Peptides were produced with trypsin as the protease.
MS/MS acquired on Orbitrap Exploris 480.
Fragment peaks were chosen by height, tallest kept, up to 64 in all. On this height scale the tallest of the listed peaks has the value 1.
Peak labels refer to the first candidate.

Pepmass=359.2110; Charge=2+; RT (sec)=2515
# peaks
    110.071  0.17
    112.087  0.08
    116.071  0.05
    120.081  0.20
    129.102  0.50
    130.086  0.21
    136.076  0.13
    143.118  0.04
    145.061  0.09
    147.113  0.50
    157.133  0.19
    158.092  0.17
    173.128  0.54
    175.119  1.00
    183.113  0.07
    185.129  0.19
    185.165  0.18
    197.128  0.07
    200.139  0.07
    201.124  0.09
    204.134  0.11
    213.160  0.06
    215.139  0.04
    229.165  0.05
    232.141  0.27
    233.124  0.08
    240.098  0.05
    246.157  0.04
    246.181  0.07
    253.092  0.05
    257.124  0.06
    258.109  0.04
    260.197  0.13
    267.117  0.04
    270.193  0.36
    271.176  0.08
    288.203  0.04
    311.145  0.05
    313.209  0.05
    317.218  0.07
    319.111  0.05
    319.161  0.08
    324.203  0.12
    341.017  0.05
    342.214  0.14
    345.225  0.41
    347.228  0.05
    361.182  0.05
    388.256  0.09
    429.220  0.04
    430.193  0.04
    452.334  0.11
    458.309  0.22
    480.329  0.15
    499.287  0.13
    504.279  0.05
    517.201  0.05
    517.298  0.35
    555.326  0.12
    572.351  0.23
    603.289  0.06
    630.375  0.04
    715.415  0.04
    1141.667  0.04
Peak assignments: 147.113 y1, 260.197 y2, 317.218 y3, 388.256 y4, 517.298 y5, 630.375 y6, 201.124 b2, 129.102 y1-18, 130.086 y1-17, 499.287 y5-18, 183.113 b2-18, 173.128 a2, 240.098 int(EAG-18), 258.109 int(EAG)
Putative peptide: SLEAGLK, probability 0.80; else TVAEGLK, probability 0.20
The fragments do not clearly separate these candidates.